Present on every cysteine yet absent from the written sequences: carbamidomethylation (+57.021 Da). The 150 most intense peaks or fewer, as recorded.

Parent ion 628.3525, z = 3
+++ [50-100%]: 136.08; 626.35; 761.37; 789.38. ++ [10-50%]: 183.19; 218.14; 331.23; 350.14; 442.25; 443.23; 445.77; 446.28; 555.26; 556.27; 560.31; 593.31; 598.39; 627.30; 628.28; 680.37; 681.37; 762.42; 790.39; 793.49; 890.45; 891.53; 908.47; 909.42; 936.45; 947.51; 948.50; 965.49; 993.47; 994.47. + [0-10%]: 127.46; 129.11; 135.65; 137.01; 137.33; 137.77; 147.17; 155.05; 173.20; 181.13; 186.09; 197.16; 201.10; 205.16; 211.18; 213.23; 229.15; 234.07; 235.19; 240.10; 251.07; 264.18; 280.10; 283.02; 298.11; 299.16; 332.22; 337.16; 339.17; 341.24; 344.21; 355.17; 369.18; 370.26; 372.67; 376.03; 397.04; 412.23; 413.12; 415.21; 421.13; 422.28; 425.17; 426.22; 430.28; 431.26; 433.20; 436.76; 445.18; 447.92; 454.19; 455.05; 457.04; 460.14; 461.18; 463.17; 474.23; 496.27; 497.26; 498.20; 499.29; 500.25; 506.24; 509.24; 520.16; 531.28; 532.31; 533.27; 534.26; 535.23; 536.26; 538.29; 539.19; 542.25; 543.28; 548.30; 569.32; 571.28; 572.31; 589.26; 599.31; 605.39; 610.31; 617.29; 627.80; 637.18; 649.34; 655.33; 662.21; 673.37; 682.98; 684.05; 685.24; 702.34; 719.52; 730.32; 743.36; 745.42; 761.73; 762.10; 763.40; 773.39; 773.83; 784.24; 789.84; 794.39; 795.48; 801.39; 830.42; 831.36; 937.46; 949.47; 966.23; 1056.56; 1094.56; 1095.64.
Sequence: GRLDLAYFGPLSYVLAK
Match confidence: 99%
Modified residues: none
Formula: C90H139N21O23
Precursor mass error: +0.2 ppm
Matched intensity: 43%
Protein's organism: Trichodesmium erythraeum
Residues whose order the peaks leave open: G1-D4, A6-Y7
Matched peaks: y1 +K at 147.17, y2 +A at 218.14, y3 +L at 331.23, y4 +V at 430.28, y5 +Y at 593.31, y6 +S at 680.37, y7 +L at 793.49, y8 +P at 890.45, y8 2+ at 445.77, y9 +G at 947.51, y10 +F at 1094.56, b4 at 442.25, b5 +L at 555.26, b7 +AY at 789.38, b8 +F at 936.45, b9 +G at 993.47, a2 at 186.09, a7 at 761.37, imm. Y at 136.08, b5 isotope at 556.27, y6 isotope at 681.37, y7 isotope at 794.39, y8 isotope at 891.53, b8 isotope at 937.46, y9 isotope at 948.50, b9 isotope at 994.47

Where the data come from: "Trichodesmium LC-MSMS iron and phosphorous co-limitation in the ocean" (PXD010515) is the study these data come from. The sample was prepared from Trichodesmium erythraeum IMS101. Experimental condition: strain: IMS101. The peptides result from digestion with trypsin. What were the spectra measured on? Orbitrap Fusion. Low-resolution MS/MS; allow 0.5 m/z on fragment masses.